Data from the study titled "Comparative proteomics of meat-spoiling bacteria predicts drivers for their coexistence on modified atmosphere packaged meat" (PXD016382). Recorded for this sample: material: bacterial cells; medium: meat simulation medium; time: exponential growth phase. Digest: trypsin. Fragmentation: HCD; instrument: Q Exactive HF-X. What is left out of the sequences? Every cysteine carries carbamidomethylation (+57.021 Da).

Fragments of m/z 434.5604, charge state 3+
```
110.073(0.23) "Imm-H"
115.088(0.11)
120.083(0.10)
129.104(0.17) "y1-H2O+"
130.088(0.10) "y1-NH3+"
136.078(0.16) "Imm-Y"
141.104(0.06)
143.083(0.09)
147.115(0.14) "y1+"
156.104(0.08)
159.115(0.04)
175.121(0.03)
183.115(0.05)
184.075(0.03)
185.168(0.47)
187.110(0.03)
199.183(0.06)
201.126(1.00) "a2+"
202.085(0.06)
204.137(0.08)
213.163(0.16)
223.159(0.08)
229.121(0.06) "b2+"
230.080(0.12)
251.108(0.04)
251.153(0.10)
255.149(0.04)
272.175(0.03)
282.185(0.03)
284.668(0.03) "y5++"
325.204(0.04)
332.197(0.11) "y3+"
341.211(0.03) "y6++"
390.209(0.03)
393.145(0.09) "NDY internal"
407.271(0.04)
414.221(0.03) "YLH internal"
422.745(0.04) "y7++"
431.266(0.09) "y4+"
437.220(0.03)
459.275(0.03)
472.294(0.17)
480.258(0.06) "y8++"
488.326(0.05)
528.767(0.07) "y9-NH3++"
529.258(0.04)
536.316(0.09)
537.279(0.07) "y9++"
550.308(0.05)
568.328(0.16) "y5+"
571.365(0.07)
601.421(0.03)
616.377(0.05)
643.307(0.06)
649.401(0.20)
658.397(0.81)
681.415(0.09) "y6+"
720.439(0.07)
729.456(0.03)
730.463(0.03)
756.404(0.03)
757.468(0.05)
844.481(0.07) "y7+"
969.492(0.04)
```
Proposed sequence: DINDYLHVGQK 98%
PTMs: none; Molecular formula: C57H88N16O19; Mass error: +14.0 ppm; Backbone bonds with an ion: 8 of 10; Source protein: Putative RNA degradation protein putative phosphorylase or nucleotidyl transferase (BTBSAS_220002, A0A1D2KG50); Precursor neutral mass: 1300.659 Da; Order taken from the database: D1-I2, G9-Q10
Likely co-fragmented peptide: HLADLLGK (2+, m/z 433.76): 204.137 is y2+, 251.153 is b2+, 437.220 is b4+, 550.308 is b5+, 616.377 is y6+, 729.456 is y7+